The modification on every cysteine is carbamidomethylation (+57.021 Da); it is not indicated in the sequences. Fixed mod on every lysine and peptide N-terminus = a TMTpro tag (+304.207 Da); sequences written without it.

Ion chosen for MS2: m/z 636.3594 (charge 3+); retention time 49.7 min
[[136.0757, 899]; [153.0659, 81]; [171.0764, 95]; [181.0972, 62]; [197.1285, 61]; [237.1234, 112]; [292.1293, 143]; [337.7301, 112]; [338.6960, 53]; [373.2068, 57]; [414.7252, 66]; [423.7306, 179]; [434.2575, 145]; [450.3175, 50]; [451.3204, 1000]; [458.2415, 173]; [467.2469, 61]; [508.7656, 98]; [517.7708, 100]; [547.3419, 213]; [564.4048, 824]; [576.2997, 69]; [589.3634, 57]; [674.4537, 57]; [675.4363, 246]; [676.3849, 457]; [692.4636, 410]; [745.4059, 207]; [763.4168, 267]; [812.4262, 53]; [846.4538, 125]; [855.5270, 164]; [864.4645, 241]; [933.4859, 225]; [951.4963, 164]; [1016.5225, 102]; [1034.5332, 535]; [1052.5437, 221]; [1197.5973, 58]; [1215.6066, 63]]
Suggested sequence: EIESTSTYQLK
Est. probability: 99%
Modifications: only the fixed ones; Molecular formula: C72[13C]14H141N15[15N]4O28; Monoisotopic mass: 1906.0545 Da; Precursor mass error: +1.0 ppm; Matched intensity: 80%; Observed mass: 1906.056 Da; Residues the ladder does not order: none
Explained peaks: y1 at 451.3204, immonium Y at 136.0757, y2 at 564.4048, b7-H2O at 1034.5332, b3 at 676.3849, y3 at 692.4636, b4 at 763.4168, y3-NH3 at 675.4363, b5 at 864.4645, b6-H2O at 933.4859, b7 at 1052.5437, b2 at 547.3419, b4-H2O at 745.4059, y4 at 855.5270, b6 at 951.4963, b1 at 434.2575, int(YQ) at 292.1293, b5-H2O at 846.4538, b8 at 1215.6066, b8-H2O at 1197.5973, y3-H2O at 674.4537

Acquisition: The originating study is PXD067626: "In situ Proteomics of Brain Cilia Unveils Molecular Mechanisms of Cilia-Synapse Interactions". The sample originates from Mus musculus. Sample conditions: extract: streptavidin-enriched biotinylated proteins; fraction: fraction 4. Peptides were produced with trypsin as the protease. For these spectra the fragmentation method was HCD.